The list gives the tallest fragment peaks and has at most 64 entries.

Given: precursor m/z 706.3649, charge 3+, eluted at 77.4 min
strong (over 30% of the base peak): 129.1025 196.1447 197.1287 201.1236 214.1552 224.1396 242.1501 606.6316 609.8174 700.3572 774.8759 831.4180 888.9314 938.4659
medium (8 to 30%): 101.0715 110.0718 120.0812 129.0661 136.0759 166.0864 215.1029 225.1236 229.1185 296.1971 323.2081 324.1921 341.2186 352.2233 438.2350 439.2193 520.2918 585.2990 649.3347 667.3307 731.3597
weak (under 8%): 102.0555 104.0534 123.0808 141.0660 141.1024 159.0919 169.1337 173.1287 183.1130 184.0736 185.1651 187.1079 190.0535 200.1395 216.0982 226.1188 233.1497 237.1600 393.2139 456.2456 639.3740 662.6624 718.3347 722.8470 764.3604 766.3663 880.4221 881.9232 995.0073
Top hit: QLVDISQDNALRDEMRTL (99%)
Modifications: none
Theoretical neutral mass: 2116.0583 Da
Error: +6.9 ppm
Backbone bonds with an ion: 12 of 17
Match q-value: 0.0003
From protein: SH3 domain-binding glutamic acid-rich-like protein 3 (Sh3bgrl3, Q91VW3)
Protein's organism: Mus musculus
Marked peaks:
| m/z | ion |
|---|---|
| 101.0715 | a1 |
| 102.0555 | imm. E |
| 104.0534 | imm. M |
| 173.1287 | int IS-CO |
| 183.1130 | int IS-H2O |
| 187.1079 | int VD-CO |
| 201.1236 | int IS |
| 214.1552 | a2 |
| 215.1029 | int VD |
| 216.0982 | int SQ |
| 224.1396 | b2-H2O |
| 225.1236 | b2-NH3 |
| 229.1185 | int DI |
| 233.1497 | y2 |
| 242.1501 | b2 |
| 323.2081 | b3-H2O |
| 324.1921 | b3-NH3 |
| 341.2186 | b3 |
| 438.2350 | b4-H2O |
| 439.2193 | b4-NH3 |
| 456.2456 | b4 |
| 520.2918 | y4 |
| 609.8174 | y10 2+ |
| 649.3347 | y5 |
| 667.3307 | y11 2+ |
| 700.3572 | parent-H2O 3+ |
| 722.8470 | y12-NH3 2+ |
| 731.3597 | y12 2+ |
| 764.3604 | y6 |
| 766.3663 | y13-NH3 2+ |
| 774.8759 | y13 2+ |
| 831.4180 | y14 2+ |
| 880.4221 | y15-NH3 2+ |
| 888.9314 | y15 2+ |
| 938.4659 | y16 2+ |
| 995.0073 | y17 2+ |

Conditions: organism=Mus musculus. Recorded for this sample: material: brain; strain: C57BL/KS; genotype: Lepr db/+; health: lean control; time: age 15 weeks. Enzyme field: none; sample not digested. The fragments were produced by HCD.